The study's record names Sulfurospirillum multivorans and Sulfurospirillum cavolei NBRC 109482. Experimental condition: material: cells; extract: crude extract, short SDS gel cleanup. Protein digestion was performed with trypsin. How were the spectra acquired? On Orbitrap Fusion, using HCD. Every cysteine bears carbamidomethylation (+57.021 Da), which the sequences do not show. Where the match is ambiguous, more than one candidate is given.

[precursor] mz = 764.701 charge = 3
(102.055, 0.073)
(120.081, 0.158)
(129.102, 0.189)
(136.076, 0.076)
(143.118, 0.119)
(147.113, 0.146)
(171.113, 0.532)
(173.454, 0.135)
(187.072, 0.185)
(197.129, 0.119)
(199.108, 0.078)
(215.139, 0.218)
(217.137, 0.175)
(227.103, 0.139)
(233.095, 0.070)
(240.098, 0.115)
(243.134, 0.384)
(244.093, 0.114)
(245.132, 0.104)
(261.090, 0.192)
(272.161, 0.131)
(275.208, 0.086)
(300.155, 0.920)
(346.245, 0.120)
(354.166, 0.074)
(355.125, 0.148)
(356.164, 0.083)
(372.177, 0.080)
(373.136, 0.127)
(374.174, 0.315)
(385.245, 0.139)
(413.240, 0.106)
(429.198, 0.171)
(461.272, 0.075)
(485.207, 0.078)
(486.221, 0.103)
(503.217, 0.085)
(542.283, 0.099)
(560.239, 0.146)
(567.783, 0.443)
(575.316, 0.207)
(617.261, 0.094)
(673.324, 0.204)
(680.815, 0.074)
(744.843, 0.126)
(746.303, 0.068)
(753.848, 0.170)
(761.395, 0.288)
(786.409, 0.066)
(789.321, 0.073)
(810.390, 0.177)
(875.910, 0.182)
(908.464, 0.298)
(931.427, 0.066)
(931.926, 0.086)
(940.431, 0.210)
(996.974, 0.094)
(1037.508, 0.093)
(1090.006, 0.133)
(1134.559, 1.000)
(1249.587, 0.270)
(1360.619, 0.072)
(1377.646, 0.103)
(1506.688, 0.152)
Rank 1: LGEIEMIEQDPEFWNDAKK
Probability correct: 99%
Modifications: none
Monoisotopic mass: 2291.0780 Da
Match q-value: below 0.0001
Source protein: Peptide chain release factor 2 (prfB, A0AA86DXC6)
Residues: 33-51
Identified fragments: y1 at 147.113, y2 at 275.208, y3 at 346.245, y4 at 461.272, y5 at 575.316, y6 at 761.395, y7 at 908.464, y8 at 1037.508, y9 at 1134.559, y9²⁺ at 567.783, y10 at 1249.587, y11 at 1377.646, y12 at 1506.688, y12²⁺ at 753.848, y13²⁺ at 810.390, y14²⁺ at 875.910, y15²⁺ at 940.431, y16²⁺ at 996.974, y18²⁺ at 1090.006, b2 at 171.113, b3 at 300.155, b4 at 413.240, b5 at 542.283, b6 at 673.324, b7 at 786.409, y1-H2O at 129.102, y11-NH3 at 1360.619, y11-NH3²⁺ at 680.815, y12-H2O²⁺ at 744.843, y15-H2O²⁺ at 931.427, y15-NH3²⁺ at 931.926, a2 at 143.118, a3 at 272.161, a4 at 385.245, int. GE at 187.072, int. PE-CO at 199.108, int. EI-CO at 215.139, int. MI-CO at 217.137, int. PE at 227.103, int. EM-CO at 233.095, int. EI at 243.134, int. QD at 244.093, int. MI at 245.132, int. EM at 261.090, int. EIE-H2O at 354.166, int. EQD-H2O at 355.125, int. IEM-H2O at 356.164, int. EIE at 372.177, int. EQD at 373.136, int. IEM at 374.174, int. GEIE at 429.198, int. IEQD at 486.221, int. EIEM at 503.217, int. PEFWND at 789.321, E immonium at 102.055, F immonium at 120.081